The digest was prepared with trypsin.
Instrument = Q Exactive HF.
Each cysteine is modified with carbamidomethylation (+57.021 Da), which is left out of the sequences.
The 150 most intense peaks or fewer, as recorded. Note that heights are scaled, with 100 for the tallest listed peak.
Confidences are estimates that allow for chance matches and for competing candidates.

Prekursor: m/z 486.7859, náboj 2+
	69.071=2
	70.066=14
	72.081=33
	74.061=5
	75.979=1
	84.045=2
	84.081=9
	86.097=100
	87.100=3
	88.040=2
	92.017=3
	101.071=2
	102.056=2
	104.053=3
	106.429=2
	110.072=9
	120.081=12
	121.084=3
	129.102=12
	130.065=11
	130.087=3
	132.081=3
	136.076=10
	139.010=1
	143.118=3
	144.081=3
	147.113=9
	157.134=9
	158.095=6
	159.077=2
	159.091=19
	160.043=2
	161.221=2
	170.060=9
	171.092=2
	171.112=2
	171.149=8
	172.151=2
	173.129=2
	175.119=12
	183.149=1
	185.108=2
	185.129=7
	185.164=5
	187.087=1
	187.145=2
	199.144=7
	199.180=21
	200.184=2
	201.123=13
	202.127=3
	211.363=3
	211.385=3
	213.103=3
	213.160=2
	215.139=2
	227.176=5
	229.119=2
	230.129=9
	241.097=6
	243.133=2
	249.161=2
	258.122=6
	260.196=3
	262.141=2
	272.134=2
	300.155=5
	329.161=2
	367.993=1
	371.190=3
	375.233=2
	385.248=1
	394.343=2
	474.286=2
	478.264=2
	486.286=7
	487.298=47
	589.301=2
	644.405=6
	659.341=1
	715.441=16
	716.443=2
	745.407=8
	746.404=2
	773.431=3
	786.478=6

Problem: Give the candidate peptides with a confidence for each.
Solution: WAAGVLLSR
Probability: 0.98

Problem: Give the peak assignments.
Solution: 86.097 imm(L/I), 72.081 imm(V), 199.180 internal-LL-CO, 159.091 imm(W), 715.441 y7, 201.123 internal-LS, 175.119 y1, 230.129 a2, 644.405 y6, 786.478 y8, 258.122 b2, 227.176 internal-LL, 185.164 internal-VL-CO, 87.100 imm(L/I)+i, 202.127 internal-LS+i, 716.443 y7+i, 375.233 y3, 213.160 internal-VL, 173.129 internal-LS-CO, 200.184 internal-LL-CO+i, 329.161 b3, 478.264 parent-NH3^2